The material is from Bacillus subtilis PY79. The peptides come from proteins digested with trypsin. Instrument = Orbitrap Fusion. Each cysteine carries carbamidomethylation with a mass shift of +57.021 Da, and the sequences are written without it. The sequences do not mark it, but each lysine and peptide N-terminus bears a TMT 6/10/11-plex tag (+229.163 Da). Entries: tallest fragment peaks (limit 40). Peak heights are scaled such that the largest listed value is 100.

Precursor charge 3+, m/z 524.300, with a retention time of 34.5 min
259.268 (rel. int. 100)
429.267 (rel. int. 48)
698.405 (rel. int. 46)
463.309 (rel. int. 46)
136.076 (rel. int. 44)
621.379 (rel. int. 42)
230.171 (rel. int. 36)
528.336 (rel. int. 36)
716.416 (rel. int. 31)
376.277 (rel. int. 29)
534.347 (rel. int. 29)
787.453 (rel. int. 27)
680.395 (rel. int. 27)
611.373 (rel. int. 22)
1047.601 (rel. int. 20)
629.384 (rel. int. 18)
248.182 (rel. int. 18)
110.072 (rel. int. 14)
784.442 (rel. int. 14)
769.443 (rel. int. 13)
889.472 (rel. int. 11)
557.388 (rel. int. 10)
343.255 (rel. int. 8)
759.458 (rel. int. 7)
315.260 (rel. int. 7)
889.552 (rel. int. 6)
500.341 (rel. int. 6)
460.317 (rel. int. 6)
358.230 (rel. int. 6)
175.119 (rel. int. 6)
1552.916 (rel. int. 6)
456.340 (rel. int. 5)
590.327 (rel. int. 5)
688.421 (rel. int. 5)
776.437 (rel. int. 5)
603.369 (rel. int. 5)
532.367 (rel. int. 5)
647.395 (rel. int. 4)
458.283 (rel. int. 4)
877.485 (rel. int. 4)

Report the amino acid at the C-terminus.
Lysine, K.

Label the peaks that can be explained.
136.076 imm. Y
230.171 tag ion
358.230 b2
376.277 y1
429.267 b3
463.309 y2
500.341 a4
528.336 b4
534.347 y3
603.369 y4-18
611.373 b5-18
621.379 y4
629.384 b5
688.421 a6
698.405 b6-18
716.416 b6
759.458 a7
769.443 b7-18
784.442 y5
787.453 b7

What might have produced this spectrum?
1. GAAVTSAYSASK | 0.99

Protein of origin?
Uncharacterized oxidoreductase YoxD (yoxD, P14802), residues 148 to 159.

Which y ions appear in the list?
y1, y2, y3, y4 and y5.

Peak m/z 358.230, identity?
m/z 358.230 represents b2, namely the first 2 residues (GA), charge 1+.